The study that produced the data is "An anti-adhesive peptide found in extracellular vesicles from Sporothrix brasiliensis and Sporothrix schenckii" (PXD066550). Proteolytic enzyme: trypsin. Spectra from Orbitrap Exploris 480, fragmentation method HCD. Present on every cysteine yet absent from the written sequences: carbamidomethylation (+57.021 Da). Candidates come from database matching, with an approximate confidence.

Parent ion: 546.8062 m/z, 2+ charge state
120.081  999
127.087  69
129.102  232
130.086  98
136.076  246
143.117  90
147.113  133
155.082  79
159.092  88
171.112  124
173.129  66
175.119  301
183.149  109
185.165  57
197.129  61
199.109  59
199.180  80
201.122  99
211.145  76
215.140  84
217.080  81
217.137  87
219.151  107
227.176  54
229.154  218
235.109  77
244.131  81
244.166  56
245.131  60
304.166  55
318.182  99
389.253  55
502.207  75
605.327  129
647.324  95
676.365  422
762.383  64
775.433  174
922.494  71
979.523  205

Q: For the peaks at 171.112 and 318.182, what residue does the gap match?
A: Gap: 147.070 | Match: phenylalanine (F) | Residue mass: 147.068

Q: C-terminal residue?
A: Arginine (R)

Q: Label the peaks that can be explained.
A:
mz,ion
175.119,y1 +R
389.253,y3 +LT
605.327,y5 +SE
676.365,y6 +A
775.433,y7 +V
922.494,y8 +F
979.523,y9 +G
171.112,b2 +IG
318.182,b3 +F
143.117,a2
197.129,internal-LT-H2O
215.140,internal-LT
304.166,internal-GFV
120.081,immonium F

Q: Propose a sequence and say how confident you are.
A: IGFVASELTR - 0.99

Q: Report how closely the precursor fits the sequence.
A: The m/z should be 546.8060 in theory, so the error is +0.3 ppm.